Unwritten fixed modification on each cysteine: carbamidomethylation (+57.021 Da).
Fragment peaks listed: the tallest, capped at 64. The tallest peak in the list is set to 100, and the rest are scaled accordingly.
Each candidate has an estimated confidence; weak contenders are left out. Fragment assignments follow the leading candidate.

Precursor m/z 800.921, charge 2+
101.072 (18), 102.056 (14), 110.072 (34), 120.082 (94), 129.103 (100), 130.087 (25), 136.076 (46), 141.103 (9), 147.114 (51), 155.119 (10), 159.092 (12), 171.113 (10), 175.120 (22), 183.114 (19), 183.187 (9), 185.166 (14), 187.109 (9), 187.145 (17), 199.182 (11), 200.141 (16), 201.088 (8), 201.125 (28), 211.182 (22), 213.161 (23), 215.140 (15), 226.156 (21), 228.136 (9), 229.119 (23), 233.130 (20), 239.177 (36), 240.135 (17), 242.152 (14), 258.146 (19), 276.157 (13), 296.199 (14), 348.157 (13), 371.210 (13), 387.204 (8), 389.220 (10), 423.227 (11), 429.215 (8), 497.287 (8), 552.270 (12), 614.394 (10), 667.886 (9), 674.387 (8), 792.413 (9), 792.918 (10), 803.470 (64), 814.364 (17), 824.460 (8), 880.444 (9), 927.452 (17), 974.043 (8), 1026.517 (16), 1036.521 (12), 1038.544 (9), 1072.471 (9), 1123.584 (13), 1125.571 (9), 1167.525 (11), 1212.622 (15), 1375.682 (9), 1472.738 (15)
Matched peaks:
129.103,y1-H2O
120.082,imm. F
147.114,y1
136.076,imm. Y
130.087,y1-NH3
226.156,b2
258.146,y2-H2O
927.452,y7
814.364,y6
1026.517,y8
1472.738,y12
1212.622,y10
102.056,imm. E
348.157,PYS internal
371.210,b3-H2O
276.157,y2
552.270,y4
423.227,y3
389.220,b3
792.918,parent-NH3^2 13C
1375.682,y11
792.413,parent-NH3^2
674.387,b6
Likeliest peptide: KPYSVVLFDEFEK, 0.99
Modifications: none | Monoisotopic mass: 1599.8185 Da | Matched intensity: 47% | Bonds covered: 10 of 12 | Observed mass: 1599.827 Da | Order not fixed by the main ion series: S4-V5, F8-D9

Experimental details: Derived from Candida albicans. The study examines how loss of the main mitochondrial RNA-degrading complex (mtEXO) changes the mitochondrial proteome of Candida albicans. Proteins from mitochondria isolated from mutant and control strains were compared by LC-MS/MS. Experimental condition: material: isolated mitochondria; extract: FASP trypsin digest. Digestion: trypsin. The instrument in this experiment was LTQ Orbitrap Elite; ions were fragmented by HCD.